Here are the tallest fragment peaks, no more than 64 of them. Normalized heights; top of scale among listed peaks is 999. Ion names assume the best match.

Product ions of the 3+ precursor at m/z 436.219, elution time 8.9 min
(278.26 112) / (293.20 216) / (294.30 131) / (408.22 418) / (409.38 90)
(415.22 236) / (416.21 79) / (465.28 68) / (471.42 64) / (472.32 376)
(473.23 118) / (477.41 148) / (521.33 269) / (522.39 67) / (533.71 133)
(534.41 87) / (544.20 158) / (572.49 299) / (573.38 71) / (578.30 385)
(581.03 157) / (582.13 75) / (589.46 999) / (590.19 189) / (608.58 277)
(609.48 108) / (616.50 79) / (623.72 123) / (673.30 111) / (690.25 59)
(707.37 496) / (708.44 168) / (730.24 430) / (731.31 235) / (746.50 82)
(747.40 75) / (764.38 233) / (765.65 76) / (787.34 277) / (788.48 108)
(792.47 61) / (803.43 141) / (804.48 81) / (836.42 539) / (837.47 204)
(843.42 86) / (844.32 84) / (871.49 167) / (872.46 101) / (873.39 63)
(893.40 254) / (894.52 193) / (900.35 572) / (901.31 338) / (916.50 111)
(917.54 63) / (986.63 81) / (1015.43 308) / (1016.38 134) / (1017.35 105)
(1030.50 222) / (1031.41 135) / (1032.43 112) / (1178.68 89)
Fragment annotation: no ion series assigned
Suggested sequence: no confident match

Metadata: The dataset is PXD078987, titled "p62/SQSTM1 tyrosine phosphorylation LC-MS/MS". Material from Homo sapiens was analysed. Proteolysis was carried out with trypsin. Acquisition: ETD on LTQ Orbitrap Elite. Expect fragment mass errors of up to 0.5 m/z.